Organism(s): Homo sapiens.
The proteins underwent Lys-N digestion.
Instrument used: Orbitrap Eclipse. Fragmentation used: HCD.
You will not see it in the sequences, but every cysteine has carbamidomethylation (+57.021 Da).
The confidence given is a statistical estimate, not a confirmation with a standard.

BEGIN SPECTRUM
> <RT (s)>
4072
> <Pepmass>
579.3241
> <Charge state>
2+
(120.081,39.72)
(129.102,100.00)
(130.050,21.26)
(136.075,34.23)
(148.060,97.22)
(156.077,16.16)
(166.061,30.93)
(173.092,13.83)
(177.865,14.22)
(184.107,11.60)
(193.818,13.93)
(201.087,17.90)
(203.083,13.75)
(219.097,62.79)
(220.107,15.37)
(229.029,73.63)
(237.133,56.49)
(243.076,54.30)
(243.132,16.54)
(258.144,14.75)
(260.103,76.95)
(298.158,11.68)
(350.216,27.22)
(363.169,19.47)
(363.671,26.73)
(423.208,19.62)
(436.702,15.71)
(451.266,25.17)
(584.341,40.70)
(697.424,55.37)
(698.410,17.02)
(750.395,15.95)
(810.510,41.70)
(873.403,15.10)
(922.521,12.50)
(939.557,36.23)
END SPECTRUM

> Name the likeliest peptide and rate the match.
KVENLLLEAE
Match confidence: 0.99

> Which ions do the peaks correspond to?
  148.060 y1
  219.097 y2
  584.341 b5
  697.424 b6
  810.510 b7
  939.557 b8
  130.050 y1-18
  201.087 y2-18
  922.521 b8-17

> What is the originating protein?
Rho-associated protein kinase 2 (ROCK2, O75116), residues 749 to 758.